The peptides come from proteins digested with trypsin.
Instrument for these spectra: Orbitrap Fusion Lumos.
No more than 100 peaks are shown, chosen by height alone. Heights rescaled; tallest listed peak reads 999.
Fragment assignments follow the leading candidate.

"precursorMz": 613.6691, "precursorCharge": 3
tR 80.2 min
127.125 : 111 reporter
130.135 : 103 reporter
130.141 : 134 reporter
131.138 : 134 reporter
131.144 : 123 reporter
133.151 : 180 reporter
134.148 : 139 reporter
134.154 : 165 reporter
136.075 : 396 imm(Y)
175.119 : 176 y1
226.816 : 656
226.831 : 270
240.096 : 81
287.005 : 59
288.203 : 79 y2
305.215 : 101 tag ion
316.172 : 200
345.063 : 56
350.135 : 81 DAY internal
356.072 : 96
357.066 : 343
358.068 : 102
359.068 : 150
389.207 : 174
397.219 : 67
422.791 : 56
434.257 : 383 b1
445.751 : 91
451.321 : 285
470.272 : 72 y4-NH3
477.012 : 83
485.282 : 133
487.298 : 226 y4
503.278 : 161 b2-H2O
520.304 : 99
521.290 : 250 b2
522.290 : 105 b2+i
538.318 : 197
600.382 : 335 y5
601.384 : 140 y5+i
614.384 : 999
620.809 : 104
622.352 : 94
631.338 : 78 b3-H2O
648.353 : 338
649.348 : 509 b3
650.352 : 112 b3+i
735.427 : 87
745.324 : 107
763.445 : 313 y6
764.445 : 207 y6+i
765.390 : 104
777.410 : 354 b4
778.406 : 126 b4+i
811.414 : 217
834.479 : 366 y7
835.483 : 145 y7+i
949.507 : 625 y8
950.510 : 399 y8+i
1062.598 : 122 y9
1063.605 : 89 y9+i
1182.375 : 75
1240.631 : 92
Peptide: [TMTpro]-ESQQLDAYLQALR
Chance of being right: 99%
Calculated mass: 1837.9859 Da
Precursor error: -0.2 ppm
Bonds covered: 11 of 12
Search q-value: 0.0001
Order not shown by the fragments: Q10-A11